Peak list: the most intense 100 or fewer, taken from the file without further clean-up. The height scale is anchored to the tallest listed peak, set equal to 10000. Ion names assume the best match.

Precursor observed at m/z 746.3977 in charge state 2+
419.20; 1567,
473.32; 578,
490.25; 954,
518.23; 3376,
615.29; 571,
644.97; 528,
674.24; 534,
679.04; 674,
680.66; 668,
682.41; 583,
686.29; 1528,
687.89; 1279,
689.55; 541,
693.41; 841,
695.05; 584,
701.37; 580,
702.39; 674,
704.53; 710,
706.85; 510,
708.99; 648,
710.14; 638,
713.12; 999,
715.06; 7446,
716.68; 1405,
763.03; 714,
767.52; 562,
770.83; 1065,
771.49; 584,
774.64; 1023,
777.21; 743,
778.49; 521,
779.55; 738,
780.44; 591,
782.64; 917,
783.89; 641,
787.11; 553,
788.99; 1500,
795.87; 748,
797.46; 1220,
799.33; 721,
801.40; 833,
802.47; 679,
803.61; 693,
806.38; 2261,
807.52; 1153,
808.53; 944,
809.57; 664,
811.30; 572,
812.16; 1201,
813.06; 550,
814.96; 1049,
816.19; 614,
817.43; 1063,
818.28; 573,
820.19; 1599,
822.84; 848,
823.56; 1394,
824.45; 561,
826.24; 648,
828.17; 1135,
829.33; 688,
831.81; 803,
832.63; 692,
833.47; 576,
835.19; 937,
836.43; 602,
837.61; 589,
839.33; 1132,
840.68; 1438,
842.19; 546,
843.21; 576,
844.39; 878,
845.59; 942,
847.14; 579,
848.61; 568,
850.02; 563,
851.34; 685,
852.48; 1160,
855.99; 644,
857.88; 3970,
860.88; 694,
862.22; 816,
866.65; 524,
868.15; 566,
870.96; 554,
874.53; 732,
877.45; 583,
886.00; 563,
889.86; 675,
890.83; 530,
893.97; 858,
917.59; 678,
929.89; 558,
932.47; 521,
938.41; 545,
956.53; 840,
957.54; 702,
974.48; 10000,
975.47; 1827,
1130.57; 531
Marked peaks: 806.38 [y7], 877.45 [y8], 974.48 [y9], 1130.57 [y11], 419.20 [b4], 518.23 [b5], 615.29 [b6], 686.29 [b7], 956.53 [y9-H2O], 490.25 [a5], 807.52 [y7 M+1], 975.47 [y9 M+1]
Possible sequences:
- DFVGVPAPFTKSQV: 99%
Modified residues: none | Chemical formula: C70H106N16O20 | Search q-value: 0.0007 | Protein match: Uncharacterized protein C458.02c (SPAC458.02c, Q9P3W6) | Protein positions: 382-395 | Species: Schizosaccharomyces pombe | Measured neutral mass: 1490.781 Da | Residues the ladder does not order: D1-V3, P8-V14

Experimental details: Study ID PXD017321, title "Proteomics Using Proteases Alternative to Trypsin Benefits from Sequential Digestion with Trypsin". The sample comes from Schizosaccharomyces pombe OY26. Instrument: LTQ Orbitrap Elite, CID. MS2 resolution: low (0.5 m/z tolerance).